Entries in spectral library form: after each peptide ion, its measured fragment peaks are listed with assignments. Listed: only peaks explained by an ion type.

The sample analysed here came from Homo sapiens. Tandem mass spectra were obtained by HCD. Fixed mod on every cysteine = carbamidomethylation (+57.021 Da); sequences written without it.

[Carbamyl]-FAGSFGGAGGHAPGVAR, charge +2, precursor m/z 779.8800
110.071 20 imm H
120.081 53 imm F
155.081 6 internal PG
158.093 6 y1-NH3
163.086 33 a1
175.118 31 y1
191.082 55 b1
216.099 8 internal AGS
246.154 6 y2
262.118 50 b2
319.139 44 b3
388.159 32 b4-H2O
406.169 21 b4
499.299 100 y5
503.758 7 y12 2+
570.334 26 y6
707.393 8 y7
764.411 7 y8
821.427 39 y9
892.476 10 y10
949.497 23 y11
1006.523 65 y12
1153.588 22 y13
Estimated probability: 0.99